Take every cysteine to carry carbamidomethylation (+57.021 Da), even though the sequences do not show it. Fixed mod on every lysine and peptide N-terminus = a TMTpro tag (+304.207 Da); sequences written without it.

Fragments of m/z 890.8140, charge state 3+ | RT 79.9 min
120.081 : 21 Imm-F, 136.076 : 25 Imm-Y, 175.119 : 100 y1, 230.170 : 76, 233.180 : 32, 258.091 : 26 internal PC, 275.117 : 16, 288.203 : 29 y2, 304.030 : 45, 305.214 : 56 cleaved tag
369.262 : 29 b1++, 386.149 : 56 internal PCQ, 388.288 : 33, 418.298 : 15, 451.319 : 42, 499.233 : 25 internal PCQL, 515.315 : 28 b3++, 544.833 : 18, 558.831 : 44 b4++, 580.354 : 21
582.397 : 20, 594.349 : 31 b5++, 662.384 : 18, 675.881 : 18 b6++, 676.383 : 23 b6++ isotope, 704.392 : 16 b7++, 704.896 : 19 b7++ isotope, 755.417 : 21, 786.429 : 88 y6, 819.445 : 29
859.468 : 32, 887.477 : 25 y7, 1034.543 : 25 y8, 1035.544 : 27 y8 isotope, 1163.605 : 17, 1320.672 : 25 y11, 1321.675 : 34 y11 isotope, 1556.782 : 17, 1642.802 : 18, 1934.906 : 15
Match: KYESAYGTQFTPCQLLR (0.99)
PTMs: only the fixed ones
Theoretical neutral mass: 2669.4133 Da
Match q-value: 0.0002
Protein: Trifunctional enzyme subunit alpha, mitochondrial (Hadha, Q64428)
Location: 735-751
Neutral mass: 2669.420 Da
Residues whose order the peaks leave open: Y2-E3, T8-Q9, P12-L15

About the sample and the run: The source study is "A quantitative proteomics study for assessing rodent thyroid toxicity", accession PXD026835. The origin of the sample is Rattus norvegicus. Sample conditions: strain: Wistar (RjHan:WI), male; material: liver; fraction: 1. Proteolytic enzyme: trypsin. The instrument in this experiment was Q Exactive HF; ions were fragmented by HCD.